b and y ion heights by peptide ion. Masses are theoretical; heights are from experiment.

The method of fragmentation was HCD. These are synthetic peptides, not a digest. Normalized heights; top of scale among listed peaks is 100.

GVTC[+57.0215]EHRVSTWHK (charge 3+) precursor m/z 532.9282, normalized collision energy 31
1) 147.113  8 "y1"
2) 157.097  13 "b2"
3) 258.145  2 "b3"
4) 284.172  5 "y2"
5) 420.693  3 "b7 2+"
6) 457.254  3 "y7 2+"
7) 470.227  1 "b8 2+"
8) 525.783  9 "y8 2+"
9) 590.305  9 "y9 2+"
10) 657.306  8 "b11 2+"
11) 658.331  3 "y5"
12) 670.320  28 "y10 2+"
13) 684.277  1 "b6"
14) 720.844  100 "y11 2+"
15) 725.836  4 "b12 2+"
16) 757.399  3 "y6"

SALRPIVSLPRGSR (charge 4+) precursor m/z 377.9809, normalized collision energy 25
1) 159.076  5 "b2"
2) 263.161  1 "b5 2+"
3) 286.667  1 "y5 2+"
4) 361.221  1 "y10 3+"
5) 386.725  11 "y7 2+"
6) 413.254  5 "y11 3+"
7) 428.262  1 "b4"
8) 436.259  8 "y8 2+"
9) 450.949  100 "y12 3+"
10) 474.628  37 "y13 3+"
11) 492.801  2 "y9 2+"
12) 541.327  10 "y10 2+"
13) 638.398  2 "b6"

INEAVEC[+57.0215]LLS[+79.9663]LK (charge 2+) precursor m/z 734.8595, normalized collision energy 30
1) 147.113  60 "y1"
2) 228.134  100 "b2"
3) 260.197  35 "y2"
4) 357.177  65 "b3"
5) 427.195  49 "y3"
6) 428.214  47 "b4"
7) 813.394  33 "y6"
8) 942.437  67 "y7"
9) 1041.505  77 "y8"
10) 1042.524  48 "b9"
11) 1112.542  57 "y9"
12) 1241.585  36 "y10"

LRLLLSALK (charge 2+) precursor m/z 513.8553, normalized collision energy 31
1) 147.113  56 "y1"
2) 260.197  24 "y2"
3) 270.192  4 "b2"
4) 331.234  7 "y3"
5) 348.742  3 "b6 2+"
6) 384.261  4 "b7 2+"
7) 418.266  8 "y4"
8) 457.313  1 "y8 2+"
9) 496.361  5 "b4"
10) 531.350  3 "y5"
11) 609.445  11 "b5"
12) 644.434  3 "y6"
13) 696.477  19 "b6"
14) 757.518  10 "y7"
15) 767.514  100 "b7"
16) 880.598  71 "b8"

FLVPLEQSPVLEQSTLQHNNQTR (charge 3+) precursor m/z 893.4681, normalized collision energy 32
1) 175.119  4 "y1"
2) 261.160  100 "b2"
3) 276.167  4 "y2"
4) 360.228  6 "b3"
5) 385.189  4 "y6 2+"
6) 404.225  4 "y3"
7) 457.281  1 "b4"
8) 505.760  2 "y8 2+"
9) 518.268  7 "y4"
10) 556.284  7 "y9 2+"
11) 599.800  3 "y10 2+"
12) 632.311  18 "y5"
13) 663.829  4 "y11 2+"
14) 728.350  7 "y12 2+"
15) 769.370  32 "y6"
16) 784.892  13 "y13 2+"
17) 834.427  3 "y14 2+"
18) 882.953  52 "y15 2+"
19) 897.429  22 "y7"
20) 926.469  28 "y16 2+"
21) 990.498  12 "y17 2+"
22) 1010.513  11 "y8"
23) 1055.020  24 "y18 2+"
24) 1111.560  19 "y9"
25) 1160.088  44 "y20 2+"
26) 1198.592  16 "y10"
27) 1209.622  4 "y21 2+"
28) 1326.651  14 "y11"
29) 1455.693  14 "y12"
30) 1568.778  7 "y13"
31) 1667.846  2 "y14"
32) 1668.884  1 "b15"
33) 1764.899  11 "y15"
34) 1851.931  3 "y16"

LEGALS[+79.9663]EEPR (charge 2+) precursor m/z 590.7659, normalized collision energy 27
1) 175.119  14 "y1"
2) 243.134  100 "b2"
3) 272.172  47 "y2"
4) 300.155  38 "b3"
5) 371.193  28 "b4"
6) 401.214  12 "y3"
7) 405.673  10 "y6 2+"
8) 469.703  17 "y8 2+"
9) 484.277  8 "b5"
10) 530.257  18 "y4"
11) 534.224  19 "y9 2+"
12) 697.255  43 "y5"
13) 810.339  13 "y6"
14) 881.376  9 "y7"
15) 938.398  99 "y8"
16) 1067.441  16 "y9"

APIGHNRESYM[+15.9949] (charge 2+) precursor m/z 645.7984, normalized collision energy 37
1) 166.053  49 "y1"
2) 169.097  100 "b2"
3) 282.181  5 "b3"
4) 329.117  16 "y2"
5) 339.203  12 "b4"
6) 438.228  5 "b8 2+"
7) 476.262  7 "b5"
8) 476.701  19 "y7 2+"
9) 481.744  11 "b9 2+"
10) 505.211  25 "y8 2+"
11) 561.753  5 "y9 2+"
12) 563.275  5 "b10 2+"
13) 590.305  4 "b6"
14) 610.280  28 "y10 2+"
15) 701.292  9 "y5"
16) 746.406  5 "b7"
17) 815.335  37 "y6"
18) 875.448  5 "b8"
19) 952.394  23 "y7"
20) 962.480  9 "b9"
21) 1009.416  84 "y8"
22) 1122.500  32 "y9"
23) 1125.544  4 "b10"

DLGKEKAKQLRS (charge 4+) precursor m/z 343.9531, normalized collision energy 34
1) 106.050  11 "y1"
2) 229.118  3 "b2"
3) 252.150  2 "y4 2+"
4) 262.151  9 "y2"
5) 286.140  3 "b3"
6) 316.198  8 "y5 2+"
7) 351.716  6 "y6 2+"
8) 363.224  8 "y9 3+"
9) 375.235  35 "y3"
10) 382.231  100 "y10 3+"
11) 415.764  25 "y7 2+"
12) 419.926  31 "y11 3+"
13) 480.285  47 "y8 2+"
14) 503.294  48 "y4"
15) 544.333  10 "y9 2+"
16) 572.844  57 "y10 2+"
17) 631.389  16 "y5"
18) 702.426  25 "y6"
19) 830.521  5 "y7"
20) 959.563  3 "y8"

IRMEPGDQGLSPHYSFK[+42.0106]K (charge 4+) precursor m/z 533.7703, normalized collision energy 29
1) 147.113  24 "y1"
2) 201.120  5 "b3 2+"
3) 265.641  3 "b4 2+"
4) 270.192  5 "b2"
5) 314.168  9 "b5 2+"
6) 317.218  13 "y2"
7) 342.679  12 "b6 2+"
8) 400.192  24 "b7 2+"
9) 401.233  10 "b3"
10) 426.224  37 "y6 2+"
11) 464.221  5 "b8 2+"
12) 464.287  3 "y3"
13) 474.751  48 "y7 2+"
14) 492.732  4 "b9 2+"
15) 518.267  36 "y8 2+"
16) 530.276  100 "b4"
17) 534.935  17 "y14 3+"
18) 551.319  12 "y4"
19) 574.809  6 "y9 2+"
20) 603.319  80 "y10 2+"
21) 667.349  13 "y11 2+"
22) 684.350  31 "b6"
23) 714.382  27 "y5"
24) 724.862  4 "y12 2+"
25) 753.373  16 "y13 2+"
26) 799.377  36 "b7"
27) 851.441  10 "y6"
28) 948.494  17 "y7"
29) 984.457  4 "b9"
30) 1035.526  12 "y8"